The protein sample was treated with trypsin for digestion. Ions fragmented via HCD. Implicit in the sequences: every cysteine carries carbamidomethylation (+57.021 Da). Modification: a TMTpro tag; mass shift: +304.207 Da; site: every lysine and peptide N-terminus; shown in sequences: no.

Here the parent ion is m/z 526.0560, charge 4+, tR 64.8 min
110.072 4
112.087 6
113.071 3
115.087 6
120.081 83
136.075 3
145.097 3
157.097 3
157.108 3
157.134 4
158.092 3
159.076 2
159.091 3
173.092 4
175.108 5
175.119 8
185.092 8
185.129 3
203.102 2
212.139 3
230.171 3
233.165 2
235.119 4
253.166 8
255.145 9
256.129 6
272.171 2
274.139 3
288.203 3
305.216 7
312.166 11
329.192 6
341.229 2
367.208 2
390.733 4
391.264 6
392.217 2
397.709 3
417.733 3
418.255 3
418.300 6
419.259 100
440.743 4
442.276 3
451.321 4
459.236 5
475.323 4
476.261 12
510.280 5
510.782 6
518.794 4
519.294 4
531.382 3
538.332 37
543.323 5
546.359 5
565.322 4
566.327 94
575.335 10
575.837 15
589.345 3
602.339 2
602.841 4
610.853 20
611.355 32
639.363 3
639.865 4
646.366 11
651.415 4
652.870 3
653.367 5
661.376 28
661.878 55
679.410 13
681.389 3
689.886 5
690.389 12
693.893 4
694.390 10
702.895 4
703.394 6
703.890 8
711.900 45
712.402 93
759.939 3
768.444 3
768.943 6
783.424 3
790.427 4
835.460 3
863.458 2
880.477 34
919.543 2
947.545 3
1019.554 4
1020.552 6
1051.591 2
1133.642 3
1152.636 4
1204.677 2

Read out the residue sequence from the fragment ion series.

Precursor: m/z 526.0560; charge: 4+; neutral mass: 2100.195 Da.

For the y series, read from the C-terminus and start from water plus a proton (19.018):
y1 175.119: +156.101 = R
y2 272.171: +97.052 = P
y3 329.192: +57.021 = G
y4 476.261: +147.069 = F
y5 589.345: +113.084 = L/I
y6 646.366: +57.021 = G
y7 783.424: +137.058 = H
y8 880.477: +97.053 = P
Last y ion to MH+: 1220.73 = residues not identified by this step

b ions: N-terminus first, starting mass one proton (1.007):
b1 419.259: +418.252 = N with the terminal +304.21
b2 566.327: +147.068 = F
b3 679.410: +113.083 = L/I

b 679.410 plus y 880.477 differs from the neutral mass plus two protons by 542.32 = residues not identified by this step

Result: NFL[542.32]PHGLFGPR, incomplete where a mass is shown. Read L as L or I.

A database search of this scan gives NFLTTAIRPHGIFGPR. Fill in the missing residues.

542.32: TTAIR, 542.318 by calculation
Total: 2100.192 Da calculated, 2100.195 Da from the precursor.

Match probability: 99%
Ion assignments: 175.119 -> y1 +R, 272.171 -> y2 +P, 329.192 -> y3 +G, 476.261 -> y4 +F, 589.345 -> y5 +I, 646.366 -> y6 +G, 783.424 -> y7 +H, 392.217 -> y7(2+), 880.477 -> y8 +P, 440.743 -> y8(2+), 518.794 -> y9(2+) +R, 575.335 -> y10(2+) +I, 610.853 -> y11(2+) +A, 661.376 -> y12(2+) +T, 711.900 -> y13(2+) +T, 768.444 -> y14(2+) +L, 419.259 -> b1 +N, 566.327 -> b2 +F, 679.410 -> b3 +L, 157.108 -> y1-H2O, 158.092 -> y1-NH3, 255.145 -> y2-NH3, 312.166 -> y3-NH3, 459.236 -> y4-NH3, 863.458 -> y8-NH3, 1019.554 -> y9-NH3, 510.280 -> y9-NH3(2+), 602.339 -> y11-NH3(2+), 652.870 -> y12-NH3(2+), 702.895 -> y13-H2O(2+), 703.394 -> y13-NH3(2+), 391.264 -> a1, 538.332 -> a2, 651.415 -> a3, 145.097 -> TA-CO internal, 157.134 -> AI-CO internal, 173.092 -> TA internal, 175.108 -> TT-CO internal, 185.092 -> TT-H2O internal, 185.129 -> AI internal, 203.102 -> TT internal, 235.119 -> PH internal, 256.129 -> TTA-H2O internal, 274.139 -> TTA internal, 341.229 -> AIR internal, 442.276 -> TAIR internal, 110.072 -> Imm-H, 112.087 -> Imm-R-NH3, 120.081 -> Imm-F, 305.216 -> cleaved tag, 519.294 -> y9(2+) M+1, 653.367 -> y12-NH3(2+) M+1, 703.890 -> y13-NH3(2+) M+1